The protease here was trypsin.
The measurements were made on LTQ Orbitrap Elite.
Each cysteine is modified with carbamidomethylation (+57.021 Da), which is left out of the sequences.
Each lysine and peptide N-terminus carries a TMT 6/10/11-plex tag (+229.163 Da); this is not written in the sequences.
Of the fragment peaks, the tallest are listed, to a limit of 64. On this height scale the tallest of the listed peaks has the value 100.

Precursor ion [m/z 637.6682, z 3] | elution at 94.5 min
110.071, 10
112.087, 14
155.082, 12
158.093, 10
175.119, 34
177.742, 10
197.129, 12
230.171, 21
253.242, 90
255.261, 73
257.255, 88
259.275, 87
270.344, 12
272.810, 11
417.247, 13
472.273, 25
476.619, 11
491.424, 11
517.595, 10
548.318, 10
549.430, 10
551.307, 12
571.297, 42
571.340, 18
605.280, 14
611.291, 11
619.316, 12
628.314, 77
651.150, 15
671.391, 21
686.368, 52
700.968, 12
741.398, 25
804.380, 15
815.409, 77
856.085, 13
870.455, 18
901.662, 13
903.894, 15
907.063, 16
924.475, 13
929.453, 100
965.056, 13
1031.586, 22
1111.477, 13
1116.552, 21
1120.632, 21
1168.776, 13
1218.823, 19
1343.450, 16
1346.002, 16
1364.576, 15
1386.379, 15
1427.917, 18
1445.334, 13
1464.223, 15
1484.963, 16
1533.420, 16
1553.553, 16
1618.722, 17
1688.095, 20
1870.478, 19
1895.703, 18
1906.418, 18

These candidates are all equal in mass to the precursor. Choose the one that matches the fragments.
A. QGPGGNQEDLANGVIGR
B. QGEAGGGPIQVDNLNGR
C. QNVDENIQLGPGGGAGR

C (QNVDENIQLGPGGGAGR). Number of matched b and y ions: 1 for A, 1 for B and 9 for C.

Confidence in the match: confident
Peak annotations:
929.45  b6
628.31  y8
815.41  b5
686.37  b4
571.30  y7
175.12  y1
472.27  b2
741.40  y9
230.17  intact tag
571.34  b3
112.09  R-NH3 immonium
611.29  y8-NH3
158.09  y1-NH3